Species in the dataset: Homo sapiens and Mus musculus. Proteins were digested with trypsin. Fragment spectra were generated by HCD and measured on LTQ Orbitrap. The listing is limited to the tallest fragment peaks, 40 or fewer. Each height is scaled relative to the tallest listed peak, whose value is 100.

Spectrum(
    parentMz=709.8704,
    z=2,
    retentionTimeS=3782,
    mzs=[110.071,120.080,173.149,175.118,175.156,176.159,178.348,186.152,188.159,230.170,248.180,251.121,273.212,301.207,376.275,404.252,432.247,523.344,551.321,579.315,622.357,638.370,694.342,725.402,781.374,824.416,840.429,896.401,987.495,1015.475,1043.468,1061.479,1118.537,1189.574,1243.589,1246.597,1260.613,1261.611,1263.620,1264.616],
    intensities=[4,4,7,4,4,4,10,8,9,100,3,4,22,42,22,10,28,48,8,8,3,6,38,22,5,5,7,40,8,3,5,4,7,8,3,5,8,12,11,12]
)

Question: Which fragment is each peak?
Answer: 376.275 is y1 +K[+229.1629]; 523.344 is y2 +F; 638.370 is y3 +D; 725.402 is y4 +S; 840.429 is y5 +D; 987.495 is y6 +F; 1118.537 is y7 +M; 301.207 is b1 +[+229.1629]-A; 432.247 is b2 +M; 579.315 is b3 +F; 694.342 is b4 +D; 781.374 is b5 +S; 896.401 is b6 +D; 1043.468 is b7 +F; 273.212 is a1; 404.252 is a2; 551.321 is a3; 1015.475 is a7; 120.080 is Imm-F; 230.170 is intact tag

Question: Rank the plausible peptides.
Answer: [+229.1629]-AMFDSDFK[+229.1629]
Chance of being right: 0.99

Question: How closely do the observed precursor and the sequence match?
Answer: m/z calculated: 709.8731. Resulting error: -3.9 ppm.

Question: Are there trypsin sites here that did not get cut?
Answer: Count: 0.

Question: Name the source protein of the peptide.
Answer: PCI domain-containing protein 2 (PCID2, Q5JVF3, Homo sapiens), residues 220 to 227; number of other genes with the same peptide: 1.

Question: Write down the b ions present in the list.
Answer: b1, b2, b3, b4, b5, b6 and b7.